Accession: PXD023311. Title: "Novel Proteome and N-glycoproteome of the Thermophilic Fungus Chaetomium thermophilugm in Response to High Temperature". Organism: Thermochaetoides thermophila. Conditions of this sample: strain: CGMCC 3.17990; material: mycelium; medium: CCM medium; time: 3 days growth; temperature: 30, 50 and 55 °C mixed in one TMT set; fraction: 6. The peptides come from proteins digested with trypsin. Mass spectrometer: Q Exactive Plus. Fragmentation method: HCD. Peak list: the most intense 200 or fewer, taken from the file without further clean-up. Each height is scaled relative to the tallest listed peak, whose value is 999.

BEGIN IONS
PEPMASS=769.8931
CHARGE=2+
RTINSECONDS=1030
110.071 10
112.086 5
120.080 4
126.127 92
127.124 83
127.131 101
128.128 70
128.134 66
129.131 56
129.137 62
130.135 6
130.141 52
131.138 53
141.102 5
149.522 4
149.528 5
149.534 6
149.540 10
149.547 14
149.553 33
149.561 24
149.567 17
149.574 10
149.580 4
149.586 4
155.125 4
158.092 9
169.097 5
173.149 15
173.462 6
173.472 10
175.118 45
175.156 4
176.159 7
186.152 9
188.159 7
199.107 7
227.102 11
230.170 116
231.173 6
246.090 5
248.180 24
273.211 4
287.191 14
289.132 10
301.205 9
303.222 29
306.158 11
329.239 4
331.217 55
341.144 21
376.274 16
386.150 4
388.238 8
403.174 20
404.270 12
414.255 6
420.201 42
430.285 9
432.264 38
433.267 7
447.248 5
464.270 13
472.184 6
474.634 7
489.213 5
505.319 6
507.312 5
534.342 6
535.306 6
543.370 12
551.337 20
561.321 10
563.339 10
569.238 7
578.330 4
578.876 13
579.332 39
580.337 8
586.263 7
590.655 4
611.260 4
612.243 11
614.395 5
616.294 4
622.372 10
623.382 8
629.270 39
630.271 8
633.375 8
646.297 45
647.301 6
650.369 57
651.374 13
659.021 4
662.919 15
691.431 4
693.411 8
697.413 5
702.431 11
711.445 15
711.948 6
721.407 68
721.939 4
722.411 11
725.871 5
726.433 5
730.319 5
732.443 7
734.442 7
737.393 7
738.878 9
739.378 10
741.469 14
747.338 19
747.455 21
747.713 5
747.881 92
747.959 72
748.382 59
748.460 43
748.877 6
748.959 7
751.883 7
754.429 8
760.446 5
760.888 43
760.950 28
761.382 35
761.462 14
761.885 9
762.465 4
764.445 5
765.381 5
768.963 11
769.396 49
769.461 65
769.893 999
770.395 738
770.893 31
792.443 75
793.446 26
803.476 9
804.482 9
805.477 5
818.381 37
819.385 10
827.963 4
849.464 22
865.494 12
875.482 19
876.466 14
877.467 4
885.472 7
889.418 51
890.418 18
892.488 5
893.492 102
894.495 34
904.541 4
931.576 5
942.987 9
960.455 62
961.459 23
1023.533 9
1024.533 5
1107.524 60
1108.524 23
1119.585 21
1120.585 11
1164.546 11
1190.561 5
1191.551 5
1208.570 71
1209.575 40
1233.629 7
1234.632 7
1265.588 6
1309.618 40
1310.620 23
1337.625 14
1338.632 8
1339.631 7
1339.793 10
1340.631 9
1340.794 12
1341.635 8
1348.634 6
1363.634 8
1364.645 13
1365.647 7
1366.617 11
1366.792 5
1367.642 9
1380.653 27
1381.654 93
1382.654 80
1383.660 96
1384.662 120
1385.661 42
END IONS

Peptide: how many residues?
Residue count: 12.

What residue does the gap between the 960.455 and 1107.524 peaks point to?
The distance between the peaks is 147.069, which fits the residue mass of phenylalanine (F), 147.068.

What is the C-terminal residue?
Arginine, written R.

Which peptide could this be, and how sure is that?
[TMT6plex]-TTFAAATPENMR
Posterior probability: 0.99

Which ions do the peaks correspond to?
* 175.118 = y1
* 306.158 = y2
* 420.201 = y3
* 646.297 = y5
* 747.338 = y6
* 818.381 = y7
* 889.418 = y8
* 960.455 = y9
* 1107.524 = y10
* 1208.570 = y11
* 331.217 = b1
* 432.264 = b2
* 579.332 = b3
* 650.369 = b4
* 721.407 = b5
* 792.443 = b6
* 893.492 = b7
* 1119.585 = b9
* 1233.629 = b10
* 158.092 = y1-NH3
* 289.132 = y2-NH3
* 403.174 = y3-NH3
* 629.270 = y5-NH3
* 730.319 = y6-NH3
* 1190.561 = y11-H2O
* 1191.551 = y11-NH3
* 414.255 = b2-H2O
* 561.321 = b3-H2O
* 875.482 = b7-H2O
* 303.222 = a1
* 404.270 = a2
* 551.337 = a3
* 622.372 = a4
* 693.411 = a5
* 764.445 = a6
* 865.494 = a7
* 760.888 = precursor-H2O²⁺
* 769.893 = precursor²⁺
* 199.107 = int(TP)
* 227.102 = int(PE)
* 246.090 = int(NM)
* 341.144 = int(PEN)
* 472.184 = int(PENM)
* 112.086 = imm. R-NH3
* 120.080 = imm. F
* 230.170 = intact tag
* 126.127 = reporter
* 127.124 = reporter
* 127.131 = reporter
* 128.128 = reporter
* 128.134 = reporter
* 129.131 = reporter
* 129.137 = reporter
* 130.135 = reporter
* 130.141 = reporter
* 131.138 = reporter
* 231.173 = intact tag iso1
* 433.267 = b2 iso1
* 580.337 = b3 iso1
* 630.271 = y5-NH3 iso1
* 647.301 = y5 iso1
* 651.374 = b4 iso1
* 722.411 = b5 iso1
* 770.395 = precursor²⁺ iso1
* 770.893 = precursor²⁺ iso2
* 793.446 = b6 iso1
* 819.385 = y7 iso1
* 890.418 = y8 iso1
* 894.495 = b7 iso1
* 961.459 = y9 iso1
* 1108.524 = y10 iso1
* 1120.585 = b9 iso1
* 1209.575 = y11 iso1
* 1234.632 = b10 iso1

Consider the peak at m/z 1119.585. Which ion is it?
m/z 1119.585 is identified as b9, representing the first 9 residues (TTFAAATPE), charge 1+.

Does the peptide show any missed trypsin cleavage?
No missed sites.